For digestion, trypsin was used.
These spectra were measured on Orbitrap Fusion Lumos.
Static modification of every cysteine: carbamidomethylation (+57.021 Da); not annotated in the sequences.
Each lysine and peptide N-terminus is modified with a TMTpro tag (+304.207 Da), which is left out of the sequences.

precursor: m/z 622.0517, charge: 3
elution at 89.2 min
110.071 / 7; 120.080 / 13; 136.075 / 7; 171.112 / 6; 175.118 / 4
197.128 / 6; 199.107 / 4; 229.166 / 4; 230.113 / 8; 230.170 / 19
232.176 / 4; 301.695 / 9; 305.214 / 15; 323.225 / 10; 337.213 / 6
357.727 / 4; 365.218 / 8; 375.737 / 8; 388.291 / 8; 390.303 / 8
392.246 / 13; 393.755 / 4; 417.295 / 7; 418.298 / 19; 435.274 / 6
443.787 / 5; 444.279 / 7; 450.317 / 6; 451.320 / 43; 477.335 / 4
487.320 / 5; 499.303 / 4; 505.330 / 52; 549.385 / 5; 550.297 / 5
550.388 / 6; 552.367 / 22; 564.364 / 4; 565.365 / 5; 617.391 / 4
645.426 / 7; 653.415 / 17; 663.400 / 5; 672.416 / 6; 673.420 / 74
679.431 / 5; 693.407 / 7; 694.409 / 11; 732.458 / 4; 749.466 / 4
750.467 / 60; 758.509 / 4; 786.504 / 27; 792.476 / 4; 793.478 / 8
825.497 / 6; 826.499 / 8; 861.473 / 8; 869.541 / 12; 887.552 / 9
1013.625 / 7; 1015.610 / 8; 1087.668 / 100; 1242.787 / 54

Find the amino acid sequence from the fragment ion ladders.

Precursor m/z = 622.0517, charge = 3+, neutral mass = 1863.133 Da.

y series, read from the C-terminus, beginning at water plus a proton (19.018):
y1 451.320: +432.302 = K(+304.21)
y2 552.367: +101.047 = T
y3 653.415: +101.048 = T
y4 750.467: +97.052 = P
Step from the last y ion to MH+: 1113.67 = an unresolved gap

From the N-terminus, the b series, with one proton (1.007) as its origin:
b1 392.246: +391.239 = S with the terminal +304.21
b2 505.330: +113.084 = L/I
b4 673.420: +168.090 = a gap, perhaps A + P
b5 786.504: +113.084 = L/I
b6 887.552: +101.048 = T
b7 1015.610: +128.058 = Q

b 1015.610 plus y 750.467 differs from the neutral mass plus two protons by 99.07 = V

That gives SL{168.090}LTQVPTTK; these steps do not settle the rest. Any L could be I.

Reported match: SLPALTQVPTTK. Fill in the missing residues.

The gap of 168.090 is PA, calculated 168.090.
Calculated mass 1863.133 Da; observed 1863.133 Da.

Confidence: confident, 99%
Peak assignments: 673.420 (b4), 750.467 (y4), 505.330 (b2), 451.320 (y1), 786.504 (b5), 552.367 (y2), 653.415 (y3), 305.214 (tag ion), 392.246 (b1), 869.541 (b6-H2O), 887.552 (b6), 230.113 (internal-TQ), 1015.610 (b7), 375.737 (y4²⁺), 645.426 (a4), 171.112 (internal-PT-CO), 197.128 (internal-VP), 487.320 (b2-H2O), 758.509 (a5), 732.458 (y4-H2O), 199.107 (internal-PT), 477.335 (a2)